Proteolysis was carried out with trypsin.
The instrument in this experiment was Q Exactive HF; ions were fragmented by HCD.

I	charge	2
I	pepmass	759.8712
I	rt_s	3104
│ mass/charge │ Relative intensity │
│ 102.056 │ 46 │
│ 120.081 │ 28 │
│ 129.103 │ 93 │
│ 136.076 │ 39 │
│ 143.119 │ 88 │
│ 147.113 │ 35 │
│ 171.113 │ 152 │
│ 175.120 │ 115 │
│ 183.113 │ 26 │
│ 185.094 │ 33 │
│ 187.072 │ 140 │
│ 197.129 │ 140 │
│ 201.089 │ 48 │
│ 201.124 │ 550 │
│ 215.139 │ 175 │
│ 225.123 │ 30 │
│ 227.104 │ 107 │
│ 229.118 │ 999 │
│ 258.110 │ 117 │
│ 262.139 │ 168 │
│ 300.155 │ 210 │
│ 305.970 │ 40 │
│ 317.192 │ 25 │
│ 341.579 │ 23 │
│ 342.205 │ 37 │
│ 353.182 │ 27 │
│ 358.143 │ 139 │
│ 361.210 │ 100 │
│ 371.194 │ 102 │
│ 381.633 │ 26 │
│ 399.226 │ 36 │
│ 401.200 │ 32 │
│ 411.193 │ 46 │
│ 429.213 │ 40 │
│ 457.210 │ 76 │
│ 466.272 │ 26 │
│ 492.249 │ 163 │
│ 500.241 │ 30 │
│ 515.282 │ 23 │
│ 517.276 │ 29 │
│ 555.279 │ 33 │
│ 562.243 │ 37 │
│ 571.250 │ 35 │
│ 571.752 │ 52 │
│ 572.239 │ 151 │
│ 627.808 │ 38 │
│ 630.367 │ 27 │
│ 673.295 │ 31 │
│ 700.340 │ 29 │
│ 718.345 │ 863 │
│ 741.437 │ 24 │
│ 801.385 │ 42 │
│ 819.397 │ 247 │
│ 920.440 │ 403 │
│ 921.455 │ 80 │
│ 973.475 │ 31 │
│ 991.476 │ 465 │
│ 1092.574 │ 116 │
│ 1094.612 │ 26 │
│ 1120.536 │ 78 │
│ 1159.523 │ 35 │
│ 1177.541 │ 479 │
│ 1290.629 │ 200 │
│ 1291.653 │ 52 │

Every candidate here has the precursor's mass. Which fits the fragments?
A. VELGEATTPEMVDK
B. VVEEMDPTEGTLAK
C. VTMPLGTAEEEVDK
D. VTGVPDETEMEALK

A
The number of matched b and y ions is 16 for A, 1 for B, 5 for C and 2 for D.

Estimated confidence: 0.99
Fragment ions: 102.056 imm. E; 129.103 y1-18; 143.119 internal LG-28; 147.113 y1; 171.113 internal LG; 187.072 internal GE; 201.089 internal EA; 201.124 a2; 227.104 internal PE; 229.118 b2; 258.110 internal GEA; 262.139 y2; 300.155 internal ELG; 342.205 b3; 358.143 internal PEM; 361.210 y3; 371.194 internal LGEA; 399.226 b4; 401.200 y7-18^2; 457.210 internal PEMV; 492.249 y4; 572.239 internal PEMVD; 700.340 b7; 718.345 y6; 801.385 b8; 819.397 y7; 920.440 y8; 973.475 y9-18; 991.476 y9; 1120.536 y10; 1159.523 y11-18; 1177.541 y11; 1290.629 y12